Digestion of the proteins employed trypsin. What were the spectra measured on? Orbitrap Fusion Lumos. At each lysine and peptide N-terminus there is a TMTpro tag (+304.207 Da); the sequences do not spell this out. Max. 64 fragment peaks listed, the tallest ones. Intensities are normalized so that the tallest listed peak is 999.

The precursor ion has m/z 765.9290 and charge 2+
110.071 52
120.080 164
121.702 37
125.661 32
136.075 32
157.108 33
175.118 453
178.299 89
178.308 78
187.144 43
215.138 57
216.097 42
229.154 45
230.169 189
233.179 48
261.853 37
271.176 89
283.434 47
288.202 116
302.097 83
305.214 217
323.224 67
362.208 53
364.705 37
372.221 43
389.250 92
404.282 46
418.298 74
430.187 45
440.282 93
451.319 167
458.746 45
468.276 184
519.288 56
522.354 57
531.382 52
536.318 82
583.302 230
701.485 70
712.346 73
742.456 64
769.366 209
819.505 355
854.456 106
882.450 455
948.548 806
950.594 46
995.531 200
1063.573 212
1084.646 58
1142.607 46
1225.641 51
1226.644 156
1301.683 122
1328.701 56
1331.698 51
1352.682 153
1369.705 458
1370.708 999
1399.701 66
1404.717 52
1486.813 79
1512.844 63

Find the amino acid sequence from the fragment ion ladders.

Given a precursor m/z of 765.9290 and a charge of 2+, the neutral mass equals 1529.843 Da.

y series read C-terminus first; origin at water plus a proton (19.018):
y1 175.118: +156.100 = R
y2 288.202: +113.084 = L/I
y3 389.250: +101.048 = T
y4 536.318: +147.068 = F
y ion 819.505: +283.187 = a gap that this step does not resolve
y ion 948.548: +129.043 = E
y ion 1063.573: +115.025 = D
Whole peptide (MH+) minus the last y ion: 467.28 = Y with the terminal +304.21

b ions: N-terminus first, starting mass one proton (1.007):
b1 468.276: +467.269 = Y with the terminal +304.21
b2 583.302: +115.026 = D
b3 712.346: +129.044 = E
b4 769.366: +57.020 = G
b5 882.450: +113.084 = L/I
b6 995.531: +113.081 = L/I
b7 1142.607: +147.076 = F
End of the b ladder to MH+ - H2O: 370.23 = a gap that this step does not resolve

Record: peptide YDEGLLFTIR, matched; mass 1529.841 Da, calculated. Caveat: nothing in these steps tells L from I.

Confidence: secure
Fragment matches: 120.080 = immonium F, 136.075 = immonium Y, 157.108 = y1-H2O, 175.118 = y1, 187.144 = internal TI-CO, 215.138 = internal TI, 271.176 = y2-NH3, 288.202 = y2, 302.097 = internal DEG, 305.214 = tag ion, 362.208 = internal LFT, 372.221 = y3-NH3, 389.250 = y3, 440.282 = a1, 468.276 = b1, 519.288 = y4-NH3, 536.318 = y4, 583.302 = b2, 712.346 = b3, 769.366 = b4, 819.505 = y7, 854.456 = a5, 882.450 = b5, 948.548 = y8, 995.531 = b6, 1063.573 = y9, 1142.607 = b7, 1225.641 = b8-H2O